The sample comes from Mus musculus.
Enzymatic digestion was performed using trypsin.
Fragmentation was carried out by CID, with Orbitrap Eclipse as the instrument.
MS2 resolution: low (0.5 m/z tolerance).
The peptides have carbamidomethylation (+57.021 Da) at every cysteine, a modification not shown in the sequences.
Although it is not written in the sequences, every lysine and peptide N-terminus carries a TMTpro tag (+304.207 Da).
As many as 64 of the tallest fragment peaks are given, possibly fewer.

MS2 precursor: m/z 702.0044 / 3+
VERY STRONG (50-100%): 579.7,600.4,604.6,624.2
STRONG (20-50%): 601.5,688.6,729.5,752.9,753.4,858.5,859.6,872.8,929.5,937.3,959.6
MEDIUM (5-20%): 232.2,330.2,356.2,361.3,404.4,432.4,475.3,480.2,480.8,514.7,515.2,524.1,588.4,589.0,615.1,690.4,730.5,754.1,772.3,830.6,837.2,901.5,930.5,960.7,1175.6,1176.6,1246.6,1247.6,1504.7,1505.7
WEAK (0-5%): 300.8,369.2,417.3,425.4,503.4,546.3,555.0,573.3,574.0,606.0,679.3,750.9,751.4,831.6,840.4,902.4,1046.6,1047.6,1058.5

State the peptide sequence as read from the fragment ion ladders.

A precursor at m/z 702.0044 with charge 3+ means a neutral mass of 2102.991 Da.

y-ion ladder, read starting at the C-terminus, from H2O plus a proton (19.018):
y2 232.2: +213.2 = possibly G + R, or N + V
y3 361.3: +129.1 = E
y4 432.4: +71.1 = A
y5 503.4: +71.0 = A
y6 600.4: +97.0 = P
y7 729.5: +129.1 = E
y8 858.5: +129.0 = E
y9 929.5: +71.0 = A
y10 1058.5: +129.0 = E
Between the last y ion and the whole peptide (MH+): 1045.5 = residues not identified by this step

Stepping through the b ions from the N-terminus, beginning from a proton (1.007):
b1 404.4: +403.4 = V with the terminal +304.21
b2 475.3: +70.9 = A
b3 604.6: +129.3 = E
b5 830.6: +226.0 = possibly E + P, or L/I + L/I
b6 959.6: +129.0 = E
b7 1046.6: +87.0 = S
b8 1175.6: +129.0 = E
b9 1246.6: +71.0 = A
b11 1504.7: +258.1 = tentatively E + E

What the steps support is VAE<gap 226.0>ESEAEEPAAE<gap 213.2>; they leave the rest open.

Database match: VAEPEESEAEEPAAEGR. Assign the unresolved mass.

226.0 = PE (calculated 226.095)
213.2 = GR (calculated 213.123)
Total: 2102.993 Da calculated, 2102.991 Da from the precursor.

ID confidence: almost certain
Identified fragments: 232.2: y2 | 300.8: y6^2 | 361.3: y3 | 404.4: b1 | 432.4: y4 | 475.3: b2 | 503.4: y5 | 524.1: b7^2 | 573.3: y11^2 | 579.7: b8-H2O^2 | 588.4: b8^2 | 600.4: y6 | 601.5: y6+i | 604.6: b3 | 615.1: b9-H2O^2 | 624.2: b9^2 | 688.6: b10^2 | 729.5: y7 | 730.5: y7+i | 750.9: y14^2 | 752.9: b11^2 | 830.6: b5 | 831.6: b5+i | 837.2: b13^2 | 858.5: y8 | 859.6: y8+i | 872.8: b14^2 | 929.5: y9 | 930.5: y9+i | 937.3: b15^2 | 959.6: b6 | 960.7: b6+i | 1046.6: b7 | 1047.6: b7+i | 1058.5: y10 | 1175.6: b8 | 1176.6: b8+i | 1246.6: b9 | 1504.7: b11 | 1505.7: b11+i